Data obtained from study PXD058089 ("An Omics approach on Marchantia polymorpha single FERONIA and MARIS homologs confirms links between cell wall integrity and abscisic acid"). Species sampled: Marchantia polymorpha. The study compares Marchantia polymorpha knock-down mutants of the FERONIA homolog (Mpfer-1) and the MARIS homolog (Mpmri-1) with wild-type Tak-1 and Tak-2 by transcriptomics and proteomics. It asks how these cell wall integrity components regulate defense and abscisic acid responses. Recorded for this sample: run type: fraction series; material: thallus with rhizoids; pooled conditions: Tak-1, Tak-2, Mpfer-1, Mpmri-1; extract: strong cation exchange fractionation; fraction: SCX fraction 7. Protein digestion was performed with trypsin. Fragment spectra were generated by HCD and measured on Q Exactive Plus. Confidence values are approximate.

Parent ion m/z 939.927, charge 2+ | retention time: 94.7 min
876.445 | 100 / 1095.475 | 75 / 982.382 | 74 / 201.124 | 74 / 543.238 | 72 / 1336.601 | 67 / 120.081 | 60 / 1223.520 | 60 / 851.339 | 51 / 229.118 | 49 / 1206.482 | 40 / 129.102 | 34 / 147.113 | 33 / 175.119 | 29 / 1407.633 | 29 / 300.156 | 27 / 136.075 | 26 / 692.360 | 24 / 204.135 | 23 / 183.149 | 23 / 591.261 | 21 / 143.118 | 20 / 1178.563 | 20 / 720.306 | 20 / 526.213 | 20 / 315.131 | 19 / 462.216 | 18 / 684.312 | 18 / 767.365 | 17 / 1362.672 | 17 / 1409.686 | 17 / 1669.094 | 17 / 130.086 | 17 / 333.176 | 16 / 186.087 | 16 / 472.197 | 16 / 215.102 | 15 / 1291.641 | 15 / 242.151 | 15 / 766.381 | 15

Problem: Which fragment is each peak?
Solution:
129.102: y1-18
130.086: y1-17
147.113: y1
186.087: internal-NA
201.124: a2
204.135: y2
229.118: b2
315.131: internal-ENA
333.176: y3
462.216: y4
472.197: b4
526.213: b5-17
543.238: b5
591.261: y5
720.306: y6
766.381: b7-18
767.365: b7-17
851.339: y7
982.382: y8
1095.475: y9
1206.482: y10-17
1223.520: y10
1336.601: y11
1407.633: y12

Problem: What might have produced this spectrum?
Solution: DIENALQLMMEEEEGK
Reliability: 99%

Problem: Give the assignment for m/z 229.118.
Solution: m/z 229.118, ion b2, the first 2 residues (DI), charge 1+.

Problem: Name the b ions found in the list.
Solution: b2, b4 and b5.